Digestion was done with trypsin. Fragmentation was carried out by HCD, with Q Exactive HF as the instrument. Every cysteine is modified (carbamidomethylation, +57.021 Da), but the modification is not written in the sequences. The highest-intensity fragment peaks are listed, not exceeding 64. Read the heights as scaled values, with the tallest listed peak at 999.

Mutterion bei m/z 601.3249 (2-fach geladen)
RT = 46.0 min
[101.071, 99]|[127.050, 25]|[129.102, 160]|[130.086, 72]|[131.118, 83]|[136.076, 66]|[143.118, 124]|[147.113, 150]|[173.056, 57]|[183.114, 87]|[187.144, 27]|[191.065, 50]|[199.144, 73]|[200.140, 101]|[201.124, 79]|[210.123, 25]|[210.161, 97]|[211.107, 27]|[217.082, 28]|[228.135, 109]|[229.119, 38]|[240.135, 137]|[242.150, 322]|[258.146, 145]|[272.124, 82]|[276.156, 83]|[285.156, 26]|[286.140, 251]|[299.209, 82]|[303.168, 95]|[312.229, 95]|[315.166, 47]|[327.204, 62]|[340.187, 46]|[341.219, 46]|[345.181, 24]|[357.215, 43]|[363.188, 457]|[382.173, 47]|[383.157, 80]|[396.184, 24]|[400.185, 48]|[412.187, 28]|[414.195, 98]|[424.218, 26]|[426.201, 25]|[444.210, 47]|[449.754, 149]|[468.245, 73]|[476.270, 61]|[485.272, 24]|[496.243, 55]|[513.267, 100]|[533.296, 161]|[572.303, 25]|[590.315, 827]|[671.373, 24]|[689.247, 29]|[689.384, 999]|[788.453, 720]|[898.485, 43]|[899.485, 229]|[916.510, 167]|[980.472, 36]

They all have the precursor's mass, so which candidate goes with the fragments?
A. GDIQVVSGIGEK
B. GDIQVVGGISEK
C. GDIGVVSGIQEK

Answer: B

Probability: 0.99
Identified fragments: imm(Q) = 101.071; y1-18 = 129.102; y1-17 = 130.086; y1 = 147.113; b2 = 173.056; int IS-18 = 183.114; int VV = 199.144; int QV-28 = 200.140; int IS = 201.124; int SE = 217.082; int QV = 228.135; int DI = 229.119; int IQ = 242.150; a3 = 258.146; y2 = 276.156; b3 = 286.140; int GGIS = 315.166; int QVV = 327.204; int IQV = 341.219; y3-18 = 345.181; y3 = 363.188; b4-18 = 396.184; b4 = 414.195; y9-18^2 = 449.754; y4 = 476.270; a5 = 485.272; b5-17 = 496.243; b5 = 513.267; y5 = 533.296; y6-18 = 572.303; y6 = 590.315; y7-18 = 671.373; y7 = 689.384; y8 = 788.453; y9-17 = 899.485; y9 = 916.510